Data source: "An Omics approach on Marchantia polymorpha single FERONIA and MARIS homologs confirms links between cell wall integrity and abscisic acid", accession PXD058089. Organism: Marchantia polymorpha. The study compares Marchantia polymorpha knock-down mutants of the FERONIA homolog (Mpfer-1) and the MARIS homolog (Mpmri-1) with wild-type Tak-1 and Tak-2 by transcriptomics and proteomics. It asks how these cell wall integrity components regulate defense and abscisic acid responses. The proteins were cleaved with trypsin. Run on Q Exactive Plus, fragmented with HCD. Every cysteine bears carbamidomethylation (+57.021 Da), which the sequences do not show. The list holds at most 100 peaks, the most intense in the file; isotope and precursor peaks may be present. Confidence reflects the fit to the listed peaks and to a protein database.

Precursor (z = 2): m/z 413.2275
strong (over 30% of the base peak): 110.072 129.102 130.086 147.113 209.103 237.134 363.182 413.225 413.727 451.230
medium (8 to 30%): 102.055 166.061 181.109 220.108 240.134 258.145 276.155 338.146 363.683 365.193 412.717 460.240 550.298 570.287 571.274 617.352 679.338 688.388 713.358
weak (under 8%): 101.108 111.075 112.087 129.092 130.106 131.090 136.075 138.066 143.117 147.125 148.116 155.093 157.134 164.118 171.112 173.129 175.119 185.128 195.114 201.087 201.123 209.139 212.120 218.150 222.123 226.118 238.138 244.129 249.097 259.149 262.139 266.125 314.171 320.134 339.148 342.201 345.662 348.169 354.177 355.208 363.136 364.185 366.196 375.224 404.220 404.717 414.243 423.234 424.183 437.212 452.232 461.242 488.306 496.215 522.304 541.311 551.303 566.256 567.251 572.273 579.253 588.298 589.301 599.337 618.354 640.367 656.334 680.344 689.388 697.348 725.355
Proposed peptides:
- HAEIVEK | 0.99
Modifications: none | Elemental formula: C36H60N10O12 | Calculated mass: 824.4392 Da | Explained intensity: 64% | Backbone bonds with an ion: 6 of 6 | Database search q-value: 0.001 | From protein: MI domain-containing protein (AXG93_4343s1630, A0A176VVE9) | Protein positions: 267-273 | Protein's organism: Marchantia polymorpha | Cleavage: one end was not made by the enzyme
Assignments: imm. K = 101.108; imm. E = 102.055; imm. H = 110.072; imm. H 13C = 111.075; y1-H2O+ = 129.102; y1-NH3+ = 130.086; y1-H2O+ 13C = 130.106; y1-NH3+ 13C = 131.090; y1+ = 147.113; y1+ 13C = 148.116; a2+ = 181.109; internal AE = 201.087; b2+ = 209.103; b4++ = 226.118; y2-H2O+ = 258.145; y2-H2O+ 13C = 259.149; y2+ = 276.155; internal AEI = 314.171; b3-H2O+ = 320.134; b3+ = 338.146; b3+ 13C = 339.148; internal EIV = 342.201; y3+ = 375.224; precursor-H2O++ = 404.220; precursor++ = 413.225; precursor++ 13C = 413.727; a4+ = 423.234; b4+ = 451.230; b4+ 13C = 452.232; y4+ = 488.306; a5+ = 522.304; b5+ = 550.298; b5+ 13C = 551.303; y5-H2O+ = 599.337; y5+ = 617.352; y5+ 13C = 618.354; b6+ = 679.338; b6+ 13C = 680.344; y6+ = 688.388; y6+ 13C = 689.388